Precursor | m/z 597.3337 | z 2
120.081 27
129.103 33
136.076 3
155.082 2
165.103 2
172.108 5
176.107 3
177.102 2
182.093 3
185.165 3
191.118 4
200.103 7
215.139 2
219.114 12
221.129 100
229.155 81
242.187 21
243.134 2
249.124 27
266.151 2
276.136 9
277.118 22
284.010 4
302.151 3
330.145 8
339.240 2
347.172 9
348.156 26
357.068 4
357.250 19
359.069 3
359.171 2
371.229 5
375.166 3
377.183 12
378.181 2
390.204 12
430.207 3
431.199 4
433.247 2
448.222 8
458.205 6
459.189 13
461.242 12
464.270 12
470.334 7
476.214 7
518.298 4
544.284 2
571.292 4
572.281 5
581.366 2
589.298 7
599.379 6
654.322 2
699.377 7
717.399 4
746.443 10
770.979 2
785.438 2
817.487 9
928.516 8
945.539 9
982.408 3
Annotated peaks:
- 229.155: y2 +PL
- 357.250: y3 +K
- 470.334: y4 +L
- 599.379: y5 +E
- 746.443: y6 +F
- 817.487: y7 +A
- 945.539: y8 +Q
- 249.124: b2 +TF
- 377.183: b3 +Q
- 448.222: b4 +A
- 339.240: y3-H2O
- 581.366: y5-H2O
- 928.516: y8-NH3
- 464.270: y8-H2O^2
- 359.171: b3-H2O
- 430.207: b4-H2O
- 431.199: b4-NH3
- 221.129: a2
- 172.108: QA-CO internal
- 191.118: AF-CO internal
- 200.103: QA internal
- 215.139: EL-CO internal
- 219.114: AF internal
- 242.187: LK internal
- 243.134: EL internal
- 276.136: FQ internal
- 277.118: FE internal
- 330.145: AFE-H2O internal
- 347.172: FQA internal
- 348.156: AFE internal
- 371.229: ELK internal
- 390.204: FEL internal
- 461.242: AFEL internal
- 476.214: QAFE internal
- 518.298: FELK internal
- 120.081: imm. F
First choice: TFQAFELKPL
Confidence: 0.99
Modifications: none; Formula: C58H88N12O15; Calculated mass: 1192.6492 Da; Precursor mass error: +3.0 ppm; Protein: Zinc finger C3H1 domain-containing protein (ZFC3H1, O60293); Order not shown by the fragments: T1-F2, P9-L10

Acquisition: The material is from Homo sapiens. Fragmentation technique: HCD.